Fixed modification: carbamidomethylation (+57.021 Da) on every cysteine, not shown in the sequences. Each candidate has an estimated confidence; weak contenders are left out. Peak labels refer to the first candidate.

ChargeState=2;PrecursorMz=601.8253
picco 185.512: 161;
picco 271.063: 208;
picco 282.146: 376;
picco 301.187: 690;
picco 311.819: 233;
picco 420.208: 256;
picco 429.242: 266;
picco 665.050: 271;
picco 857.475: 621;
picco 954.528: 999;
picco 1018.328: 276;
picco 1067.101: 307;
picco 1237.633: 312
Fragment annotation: y3 +PGK = 301.187; y9 = 857.475; y9++ = 429.242; y10 +P = 954.528; internal PPS = 282.146
Putative IDs:
1. FTPPSTALSPGK [very likely]
Modified residues: none
Backbone bonds with an ion: 3 of 11
Residues the ladder does not order: F1-T2, P4-S9, P10-K12

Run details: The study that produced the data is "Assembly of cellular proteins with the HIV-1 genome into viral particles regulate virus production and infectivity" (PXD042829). Species sampled: Homo sapiens. Sample conditions: strain: Jurkat Flp-In T-REx; material: GFP-trap immunoprecipitate from cell lysate. Protease: trypsin. Instrument: Q Exactive. Fragments with a clear isotope pattern were recalculated as singly charged ions.